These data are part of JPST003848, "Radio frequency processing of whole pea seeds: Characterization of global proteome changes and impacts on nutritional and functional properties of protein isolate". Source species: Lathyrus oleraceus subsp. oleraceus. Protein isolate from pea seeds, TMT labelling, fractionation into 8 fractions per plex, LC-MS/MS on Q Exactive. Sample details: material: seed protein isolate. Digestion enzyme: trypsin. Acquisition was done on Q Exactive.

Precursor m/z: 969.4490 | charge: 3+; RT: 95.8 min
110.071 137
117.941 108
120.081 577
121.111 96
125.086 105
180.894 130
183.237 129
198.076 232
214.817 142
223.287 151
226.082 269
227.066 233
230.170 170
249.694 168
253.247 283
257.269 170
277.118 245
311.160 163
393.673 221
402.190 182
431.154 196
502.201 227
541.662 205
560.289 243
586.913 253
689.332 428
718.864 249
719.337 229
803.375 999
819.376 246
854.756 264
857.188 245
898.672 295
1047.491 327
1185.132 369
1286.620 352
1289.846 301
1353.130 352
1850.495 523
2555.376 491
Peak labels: 560.289: b(3) +[+229.1629]-SDQ, 689.332: b(4) +E, 803.375: b(5) +N, 1047.491: b(7) +PF, 120.081: immonium F, 230.170: intact tag
Interpretation: [+229.1629]-SDQENPFIFESNQFQTLFENEN
ID confidence: 60%
Measured neutral mass: 2905.325 Da